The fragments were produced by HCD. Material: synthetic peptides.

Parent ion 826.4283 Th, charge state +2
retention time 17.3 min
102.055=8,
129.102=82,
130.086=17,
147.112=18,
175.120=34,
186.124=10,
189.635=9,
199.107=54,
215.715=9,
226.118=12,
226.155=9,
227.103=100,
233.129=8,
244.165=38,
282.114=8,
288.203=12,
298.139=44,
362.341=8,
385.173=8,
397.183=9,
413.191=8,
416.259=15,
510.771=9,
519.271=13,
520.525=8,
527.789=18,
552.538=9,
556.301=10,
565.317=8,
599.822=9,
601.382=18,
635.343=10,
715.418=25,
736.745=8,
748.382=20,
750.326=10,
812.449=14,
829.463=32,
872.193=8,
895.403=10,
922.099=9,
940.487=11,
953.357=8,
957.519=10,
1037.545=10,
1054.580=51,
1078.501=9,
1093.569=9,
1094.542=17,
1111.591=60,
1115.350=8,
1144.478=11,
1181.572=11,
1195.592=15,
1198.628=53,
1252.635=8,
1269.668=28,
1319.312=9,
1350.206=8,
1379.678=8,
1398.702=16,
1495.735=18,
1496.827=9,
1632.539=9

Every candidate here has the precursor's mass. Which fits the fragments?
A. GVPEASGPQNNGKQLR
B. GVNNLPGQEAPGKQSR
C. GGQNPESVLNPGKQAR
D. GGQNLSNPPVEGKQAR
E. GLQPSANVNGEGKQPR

Select A (GVPEASGPQNNGKQLR). b and y ions matched: 18 for A, 3 for B, 2 for C, 1 for D and 2 for E.

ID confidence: high, 99%
Peak labels:
102.055,imm(E)
129.102,a2
175.120,y1
186.124,internal GK
199.107,internal PE-28
226.118,internal PQ
226.155,a3
227.103,internal PE
288.203,y2
298.139,internal PEA
385.173,internal PEAS
397.183,internal GPQN
416.259,y3
519.271,y9-17(2+)
527.789,y9(2+)
556.301,y10(2+)
599.822,y11(2+)
601.382,y5
635.343,y12(2+)
715.418,y6
748.382,y14(2+)
812.449,y7-17
829.463,y7
940.487,y8-17
957.519,y8
1037.545,y9-17
1054.580,y9
1111.591,y10
1198.628,y11
1252.635,y12-17
1269.668,y12
1398.702,y13
1495.735,y14